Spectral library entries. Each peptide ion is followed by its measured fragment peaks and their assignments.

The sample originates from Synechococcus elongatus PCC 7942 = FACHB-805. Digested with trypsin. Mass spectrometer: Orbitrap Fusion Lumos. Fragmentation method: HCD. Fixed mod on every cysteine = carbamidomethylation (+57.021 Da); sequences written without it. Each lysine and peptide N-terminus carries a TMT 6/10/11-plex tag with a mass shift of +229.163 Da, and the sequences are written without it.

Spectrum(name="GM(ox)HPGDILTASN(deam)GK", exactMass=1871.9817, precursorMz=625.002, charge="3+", peak_mz=[110.071, 145.097, 155.082, 158.093, 173.092, 175.119, 230.171, 270.109, 272.149, 286.147, 288.203, 318.182, 331.185, 355.198, 358.229, 363.184, 370.229, 375.186, 376.276, 383.193, 384.706, 388.698, 420.196, 420.698, 431.243, 433.298, 434.228, 445.240, 453.277, 463.242, 477.239, 479.293, 486.289, 496.277, 501.782, 502.319, 507.288, 519.785, 531.299, 533.782, 543.294, 543.803, 548.325, 571.286, 575.300, 579.314, 615.344, 617.348, 635.356, 706.394, 776.390, 789.431, 807.441, 830.465, 840.387, 889.476, 920.526, 953.471, 958.504, 959.508, 1088.576, 1089.580, 1090.568, 1091.593], intensity=[30, 44, 21, 22, 27, 100, 172, 301, 67, 47, 89, 29, 26, 118, 31, 67, 39, 33, 58, 81, 18, 475, 23, 1000, 129, 463, 77, 111, 26, 214, 250, 67, 20, 23, 37, 37, 216, 28, 18, 60, 118, 40, 271, 320, 101, 25, 24, 26, 397, 239, 62, 30, 320, 38, 66, 42, 95, 29, 27, 71, 46, 98, 51, 59], ann=["imm(H)", "internal TA-CO", "internal PG", "", "internal TA", "", "cleaved tag", "internal PGD", "", "b3++", "", "y4++", "", "", "", "b5++", "b2-CH4SO", "", "y1", "internal PGDI", "", "", "", "b6++", "", "y2", "b2", "", "", "", "b7++", "", "", "internal PGDIL", "", "", "b3-CH4SO", "", "y3-NH3", "b8++", "a3", "", "y3", "b3", "b9-H2O++", "", "", "y4-H2O", "y4", "y5", "b6-CH4SO", "y6-H2O", "y6", "", "b6", "b7-CH4SO", "y7", "b7", "", "", "", "", "", ""])
Confidence in the match: very high, 98%

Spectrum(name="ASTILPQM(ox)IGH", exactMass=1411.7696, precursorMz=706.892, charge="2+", peak_mz=[110.071, 115.087, 156.077, 167.093, 178.061, 195.088, 198.124, 213.098, 226.119, 230.170, 233.132, 261.127, 273.212, 301.208, 309.156, 326.183, 336.167, 339.203, 358.231, 360.245, 373.154, 388.240, 392.193, 406.758, 409.220, 422.240, 445.262, 461.293, 471.275, 473.218, 479.262, 486.238, 489.287, 512.305, 520.252, 543.260, 544.305, 554.851, 558.348, 574.376, 584.360, 599.291, 601.375, 602.372, 632.367, 634.331, 646.861, 666.383, 674.893, 687.461, 698.330, 714.453, 715.456, 747.415, 812.509, 829.534, 855.550, 912.571, 940.567, 1023.603, 1087.601, 1136.689, 1191.653, 1193.713], intensity=[283, 80, 738, 67, 17, 92, 46, 722, 249, 113, 18, 17, 37, 68, 101, 133, 14, 17, 43, 14, 176, 56, 19, 25, 74, 20, 14, 34, 19, 49, 23, 32, 223, 24, 14, 18, 14, 17, 21, 123, 36, 17, 26, 630, 15, 114, 17, 21, 128, 75, 70, 45, 1000, 15, 22, 18, 16, 49, 148, 64, 42, 23, 14, 23], ann=["imm(H)", "", "y1", "", "", "y2-H2O", "internal PQ-CO", "y2", "internal PQ", "cleaved tag", "internal M(ox)I-CO", "internal M(ox)I", "a1", "b1", "", "y3", "", "internal LPQ", "", "a2", "internal PQM(ox)", "b2", "", "", "y4-CH4SO", "", "", "a3", "b3-H2O", "y4", "", "internal LPQM(ox)", "b3", "", "", "internal PQM(ox)IG", "", "", "", "a4", "b4-H2O", "", "", "b4", "", "y6-CH4SO", "", "", "p-CH4SO++", "a5", "y6", "", "b5", "y7-CH4SO", "b6", "", "", "a7", "b7", "b8-CH4SO", "b8", "b9-CH4SO", "", "b10-CH4SO"])
Confidence in the match: very high, 99%

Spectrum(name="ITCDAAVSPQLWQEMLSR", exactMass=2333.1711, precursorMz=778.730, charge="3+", peak_mz=[110.071, 115.087, 116.071, 120.081, 136.076, 141.103, 143.118, 159.092, 169.097, 175.119, 183.149, 185.092, 197.129, 198.124, 216.113, 217.134, 226.119, 230.170, 251.150, 262.119, 295.140, 315.260, 339.203, 343.254, 360.184, 395.702, 414.292, 444.301, 471.314, 506.277, 561.360, 593.313, 618.381, 632.397, 635.320, 702.440, 706.396, 707.399, 719.360, 750.443, 751.392, 761.440, 763.375, 765.450, 790.396, 833.435, 861.433, 880.477, 889.499, 932.506, 949.455, 960.500, 963.463, 994.521, 1047.535, 1062.541, 1092.526, 1109.546, 1115.626, 1162.567, 1180.587, 1190.601, 1287.652, 1374.681], intensity=[332, 213, 185, 1000, 475, 89, 93, 250, 102, 299, 139, 121, 114, 126, 237, 89, 485, 565, 94, 628, 286, 137, 129, 417, 130, 128, 97, 124, 332, 117, 114, 379, 367, 90, 117, 113, 333, 352, 575, 121, 89, 118, 311, 206, 539, 95, 910, 240, 117, 92, 469, 265, 168, 99, 250, 281, 124, 259, 89, 104, 117, 89, 406, 221], ann=["", "", "", "", "", "", "", "imm(W)", "", "y1", "", "", "", "", "", "", "", "cleaved tag", "", "", "", "a1", "internal PQL", "b1", "", "", "", "b2", "", "y4", "", "", "", "", "y5", "", "", "", "b4", "", "", "", "y6", "", "b5", "a6", "b6", "", "", "a7", "y7", "b7", "", "", "b8", "y8", "", "", "", "", "", "y9", "y10", "y11"])
Confidence in the match: very high, 99%

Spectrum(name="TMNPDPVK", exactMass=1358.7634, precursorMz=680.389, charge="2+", peak_mz=[112.087, 141.102, 173.150, 175.119, 176.160, 186.124, 186.153, 188.160, 197.129, 226.119, 229.167, 230.170, 287.192, 303.223, 315.260, 329.238, 331.218, 343.254, 359.214, 368.230, 375.272, 376.276, 380.157, 415.742, 429.738, 443.736, 448.288, 462.259, 473.329, 474.275, 475.277, 476.279, 518.350, 536.308, 548.306, 571.395, 572.397, 576.302, 586.382, 589.388, 592.331, 604.338, 615.342, 616.319, 648.882, 651.367, 653.419, 662.340, 671.902, 673.363, 718.379, 773.436, 784.478, 788.381, 898.517, 984.490, 988.595, 1029.560, 1200.671, 1201.685, 1202.637, 1203.677, 1204.660, 1206.693], intensity=[116, 40, 101, 119, 67, 55, 75, 59, 40, 54, 60, 1000, 101, 47, 64, 49, 185, 106, 52, 118, 44, 363, 51, 45, 57, 66, 50, 161, 52, 66, 78, 87, 51, 41, 87, 51, 709, 221, 44, 51, 68, 106, 49, 47, 40, 91, 61, 76, 95, 62, 54, 43, 178, 336, 46, 41, 60, 45, 79, 82, 123, 184, 244, 59], ann=["", "", "", "", "", "", "", "", "", "", "", "cleaved tag", "", "a1", "", "", "b1", "", "", "", "", "y1", "", "", "", "", "", "b2", "", "", "", "", "", "", "a3", "", "y3", "b3", "", "", "", "", "", "", "", "", "", "", "", "", "", "", "y5", "b5", "y6", "", "", "y7", "", "", "", "", "", ""])
Confidence in the match: very high, 99%